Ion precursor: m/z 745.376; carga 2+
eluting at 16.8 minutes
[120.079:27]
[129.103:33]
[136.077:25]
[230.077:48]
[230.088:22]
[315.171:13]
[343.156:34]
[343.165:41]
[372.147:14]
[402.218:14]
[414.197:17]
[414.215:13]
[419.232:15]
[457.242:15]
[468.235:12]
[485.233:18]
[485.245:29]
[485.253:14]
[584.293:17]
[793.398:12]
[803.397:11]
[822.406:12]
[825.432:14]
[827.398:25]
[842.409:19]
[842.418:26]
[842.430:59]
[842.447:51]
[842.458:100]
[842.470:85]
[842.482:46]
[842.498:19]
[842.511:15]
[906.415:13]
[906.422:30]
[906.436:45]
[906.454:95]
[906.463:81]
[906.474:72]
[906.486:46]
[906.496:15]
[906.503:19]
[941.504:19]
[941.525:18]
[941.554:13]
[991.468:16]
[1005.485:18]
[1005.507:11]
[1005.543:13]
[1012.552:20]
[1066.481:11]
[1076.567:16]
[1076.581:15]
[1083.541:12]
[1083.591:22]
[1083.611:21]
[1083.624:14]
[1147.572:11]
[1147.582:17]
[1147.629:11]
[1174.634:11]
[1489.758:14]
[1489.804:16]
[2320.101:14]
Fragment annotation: 906.454 is y8+ | 906.463 is b10-H2O+ | 842.447 is y8-CH4SO+ | 230.077 is b2+ | 343.165 is b3+ | 120.079 is Imm-F | 1083.591 is y11-CH4SO+ | 1012.552 is y10-CH4SO+ | 485.233 is b5+ | 584.293 is b6+ | 1147.582 is y11+ | 414.197 is b4+ | 1076.567 is y10+ | 419.232 is y3+ | 457.242 is a5+ | 402.218 is y3-NH3+ | 315.171 is a3+ | 1005.507 is y9+
Top hit: NDIAAVPATAM(+15.99)PFR
Match confidence: 90%
Alternatives: nothing close
Modifications: oxidation on M11 | Elemental formula: C65H104N18O20S | Bond coverage: 6 of 13 | Species: Homo sapiens | Residues the ladder does not order: N1-D2, P7-M11, P12-R14

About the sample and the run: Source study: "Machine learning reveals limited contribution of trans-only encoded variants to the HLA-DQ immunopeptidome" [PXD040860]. Organism of origin: Homo sapiens. Sample conditions: run type: fraction series; strain: IHW09090; material: HLA-homozygous B lymphoblastoid cells; medium: RPMI with 15% fetal bovine serum and sodium pyruvate; extract: HLA-DQ-bound peptides (SPVL3 antibody affinity eluate); fraction: RP-HPLC fraction 22. Prep note: protease digestion skipped. Measured on TripleTOF 5600.